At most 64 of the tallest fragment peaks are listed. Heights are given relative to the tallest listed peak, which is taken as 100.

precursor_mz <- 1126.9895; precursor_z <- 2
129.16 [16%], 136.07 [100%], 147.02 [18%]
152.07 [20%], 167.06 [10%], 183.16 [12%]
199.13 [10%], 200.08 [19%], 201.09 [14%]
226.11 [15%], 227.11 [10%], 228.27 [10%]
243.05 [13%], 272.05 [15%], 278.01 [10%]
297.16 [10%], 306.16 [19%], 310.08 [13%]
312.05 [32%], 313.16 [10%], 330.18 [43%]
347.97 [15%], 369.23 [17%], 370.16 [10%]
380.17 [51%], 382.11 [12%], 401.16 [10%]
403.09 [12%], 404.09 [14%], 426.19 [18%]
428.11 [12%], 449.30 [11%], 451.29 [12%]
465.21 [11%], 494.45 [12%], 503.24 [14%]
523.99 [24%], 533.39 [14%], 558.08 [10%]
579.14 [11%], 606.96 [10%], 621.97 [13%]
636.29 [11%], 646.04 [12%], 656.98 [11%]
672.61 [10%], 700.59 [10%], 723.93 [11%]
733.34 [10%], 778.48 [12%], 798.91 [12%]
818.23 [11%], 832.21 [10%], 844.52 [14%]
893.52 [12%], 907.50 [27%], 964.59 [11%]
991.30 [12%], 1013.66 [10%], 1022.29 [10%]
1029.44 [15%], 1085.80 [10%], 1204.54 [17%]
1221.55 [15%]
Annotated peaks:
y1-H2O	129.16
y1	147.02
b2-NH3	183.16
b2	200.08
b3-NH3	297.16
y3	404.09
y4	533.39
y6	733.34
y8	907.50
y9	1022.29
y11-NH3	1204.54
y11	1221.55
Top candidate: AQNT(ph)PSPGQAQADSSSLEQEK 0.60; alternatively AQNTPS(ph)PGQAQADSSSLEQEK 0.35
Organism: Mus musculus; Measured neutral mass: 2251.964 Da

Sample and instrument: Origin (species): Mus musculus. Acquisition instrument: Orbitrap Fusion Lumos. Fragment m/z values are accurate only to about 0.5.